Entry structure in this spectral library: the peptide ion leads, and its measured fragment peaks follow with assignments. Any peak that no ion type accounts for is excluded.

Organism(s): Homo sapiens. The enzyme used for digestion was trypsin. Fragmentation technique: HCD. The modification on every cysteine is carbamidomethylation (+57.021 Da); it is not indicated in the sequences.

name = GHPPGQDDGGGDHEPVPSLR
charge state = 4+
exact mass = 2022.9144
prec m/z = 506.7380
|mass|Relative [%]|Ion|
|---|---|---|
|110.072|16|immonium H|
|158.093|4|y(1)-NH3|
|167.093|4|a(2)|
|175.120|23|y(1)|
|185.093|4|PS internal|
|195.089|27|b(2)|
|231.062|4|DD internal|
|236.649|11|y(4)(2+)|
|249.099|4|HE-H2O internal|
|252.135|15|PPG internal|
|267.109|7|HE internal|
|288.203|7|y(2)|
|292.142|5|b(3)|
|375.237|16|y(3)|
|380.196|10|PPGQ internal|
|446.216|11|b(5)|
|454.278|4|y(4)-H2O|
|455.264|11|y(4)-NH3|
|472.290|100|y(4)|
|495.222|8|PPGQD internal|
|574.276|13|b(6)|
|610.249|4|PPGQDD internal|
|610.806|11|y(12)(2+)|
|668.326|4|y(13)(2+)|
|668.412|74|y(6)|
|725.830|4|y(14)(2+)|
|779.444|4|y(7)-H2O|
|797.457|11|y(7)|
Match confidence: 99%

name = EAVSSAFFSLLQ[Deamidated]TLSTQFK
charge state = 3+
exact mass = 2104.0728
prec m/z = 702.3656
|mass|Relative [%]|Ion|
|---|---|---|
|120.081|34|immonium F|
|129.103|4|y(1)-H2O|
|147.113|4|y(1)|
|173.092|15|a(2)|
|173.128|4|SL-CO internal|
|183.077|4|b(2)-H2O|
|187.144|5|TL-CO internal|
|201.087|29|b(2)|
|201.123|3|SL internal|
|215.139|7|TL internal|
|243.135|7|LQ[Deamidated] internal|
|282.145|14|b(3)-H2O|
|294.181|29|y(2)|
|300.156|4|b(3)|
|369.175|17|b(4)-H2O|
|404.226|8|y(3)-H2O|
|405.214|6|y(3)-NH3|
|523.287|33|y(4)|
|527.241|12|b(6)-H2O|
|545.253|9|b(6)|
|610.321|100|y(5)|
|674.318|7|b(7)-H2O|
|692.324|22|b(7)|
|723.403|51|y(6)|
|824.451|78|y(7)|
|908.416|31|b(9)-H2O|
|926.424|17|b(9)|
|935.485|22|y(8)-H2O|
|953.494|98|y(8)|
|1021.502|7|b(10)-H2O|
|1039.504|7|b(10)|
|1048.572|8|y(9)-H2O|
|1066.583|62|y(9)|
|1179.668|7|y(10)|
|1266.698|9|y(11)|
Match confidence: 99%

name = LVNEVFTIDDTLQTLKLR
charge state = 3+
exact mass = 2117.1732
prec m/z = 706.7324
|mass|Relative [%]|Ion|
|---|---|---|
|102.055|4|immonium E|
|120.081|19|immonium F|
|175.119|14|y(1)|
|185.165|100|a(2)|
|213.159|33|b(2)|
|214.117|4|VN internal|
|216.097|16|NE-CO internal|
|221.128|6|FT-CO internal|
|226.082|11|NE-H2O internal|
|229.118|4|EV internal|
|231.112|4|FT-H2O internal|
|244.092|72|NE internal|
|249.123|14|FT internal|
|288.203|13|y(2)|
|327.202|12|b(3)|
|330.181|6|VFT-H2O internal|
|343.160|52|VNE internal|
|348.191|5|VFT internal|
|416.297|14|y(3)|
|439.213|4|b(4)-NH3|
|456.244|19|b(4)|
|486.813|9|y(8)(2+)|
|529.380|4|y(4)|
|544.327|4|y(9)(2+)|
|601.839|10|y(10)(2+)|
|630.430|21|y(5)|
|658.380|16|y(11)(2+)|
|708.906|23|y(12)(2+)|
|758.484|26|y(6)|
|773.431|5|y(13)-H2O(2+)|
|782.437|30|y(13)(2+)|
|831.966|12|y(14)(2+)|
|871.560|13|y(7)|
|953.511|4|y(16)(2+)|
|972.619|19|y(8)|
|1087.650|23|y(9)|
|1202.668|48|y(10)|
|1315.759|29|y(11)|
|1416.804|31|y(12)|
Match confidence: 99%

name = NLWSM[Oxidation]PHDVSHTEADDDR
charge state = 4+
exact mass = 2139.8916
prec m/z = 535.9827
|mass|Relative [%]|Ion|
|---|---|---|
|110.072|23|immonium H|
|159.092|45|immonium W|
|175.120|27|y(1)|
|200.140|100|a(2)|
|207.125|6|PH-CO internal|
|211.108|10|b(2)-NH3|
|228.135|17|b(2)|
|235.075|7|SM[Oxidation] internal|
|235.120|18|PH internal|
|290.147|66|y(2)|
|350.146|8|PHD internal|
|405.174|15|y(3)|
|479.699|7|y(8)(2+)|
|498.546|19|y(13)(3+)|
|520.205|8|y(4)|
|547.559|4|y(14)(3+)|
|576.572|21|y(15)(3+)|
|591.238|32|y(5)|
|621.259|9|y(11)-H2O(2+)|
|630.261|10|y(11)(2+)|
|638.598|10|y(16)(3+)|
|638.931|15|y(16)(3+) M+1|
|698.792|23|y(12)(2+)|
|720.280|25|y(6)|
|738.308|16|y(13)-H2O(2+)|
|747.318|66|y(13)(2+)|
|821.332|39|y(7)|
|958.385|10|y(8)|
|1045.426|13|y(9)|
|1144.487|7|y(10)|
|1259.517|14|y(11)|
Match confidence: 99%

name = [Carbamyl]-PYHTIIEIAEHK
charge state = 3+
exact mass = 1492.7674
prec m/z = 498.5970
|mass|Relative [%]|Ion|
|---|---|---|
|102.055|41|immonium E|
|110.071|71|immonium H|
|113.071|41|a(1)|
|129.102|17|y(1)-H2O|
|130.086|9|y(1)-NH3|
|141.066|21|b(1)|
|147.113|16|y(1)|
|187.145|7|TI-CO internal|
|197.128|11|TI-H2O internal|
|215.139|16|TI internal|
|239.113|7|HT internal|
|243.134|24|IE internal|
|249.098|8|EH-H2O internal|
|266.161|38|y(2)-H2O|
|267.109|14|EH internal|
|284.172|77|y(2)|
|301.128|15|YH internal|
|338.146|20|AEH internal|
|395.204|17|y(3)-H2O|
|413.215|18|y(3)|
|441.188|28|b(3)|
|451.229|16|IAEH internal|
|466.240|11|y(4)-H2O|
|484.252|100|y(4)|
|524.226|39|b(4)-H2O|
|542.236|63|b(4)|
|579.324|7|y(5)-H2O|
|597.336|78|y(5)|
|627.323|9|a(5)|
|637.310|92|b(5)-H2O|
|655.321|81|b(5)|
|708.368|34|y(6)-H2O|
|726.378|100|y(6)|
|768.405|45|b(6)|
|839.463|26|y(7)|
|897.449|35|b(7)|
|1053.603|6|y(9)|
Match confidence: 99%